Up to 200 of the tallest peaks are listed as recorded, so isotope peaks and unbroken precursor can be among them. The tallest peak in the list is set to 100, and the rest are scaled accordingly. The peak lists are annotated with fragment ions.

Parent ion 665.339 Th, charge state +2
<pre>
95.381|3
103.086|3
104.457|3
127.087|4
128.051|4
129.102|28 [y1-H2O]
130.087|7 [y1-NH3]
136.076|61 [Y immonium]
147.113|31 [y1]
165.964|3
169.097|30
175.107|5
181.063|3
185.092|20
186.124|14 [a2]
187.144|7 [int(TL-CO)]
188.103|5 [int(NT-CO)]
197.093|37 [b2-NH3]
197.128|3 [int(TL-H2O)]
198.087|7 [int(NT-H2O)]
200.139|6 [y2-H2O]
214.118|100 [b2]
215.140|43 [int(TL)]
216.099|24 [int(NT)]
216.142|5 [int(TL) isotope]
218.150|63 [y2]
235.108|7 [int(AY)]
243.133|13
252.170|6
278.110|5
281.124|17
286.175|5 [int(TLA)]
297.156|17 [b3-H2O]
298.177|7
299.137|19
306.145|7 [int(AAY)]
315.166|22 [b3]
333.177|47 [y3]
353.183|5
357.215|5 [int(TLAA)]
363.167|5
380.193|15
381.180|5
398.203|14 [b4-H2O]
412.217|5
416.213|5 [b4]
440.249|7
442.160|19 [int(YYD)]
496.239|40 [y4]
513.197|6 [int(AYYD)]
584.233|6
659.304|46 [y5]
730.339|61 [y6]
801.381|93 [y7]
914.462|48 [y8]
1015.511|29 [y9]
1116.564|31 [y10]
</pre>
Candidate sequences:
  VNTTLAAYYDAK - very high
Molecular formula: C60H92N14O20
Monoisotopic mass: 1328.6612 Da
Explained intensity: 83%
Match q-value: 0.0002
Order not shown by the fragments: V1-N2

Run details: Sample origin: Verticillium dahliae JR2. Experimental condition: strain: JR2; material: mycelium; medium: potato dextrose medium; time: 5 days growth; extract: GFP-Trap pull-down eluate. Digested with trypsin. Instrument used: Q Exactive HF. Peaks come from MaxQuant's processed lists, in which most multiply charged fragments are given as 1+.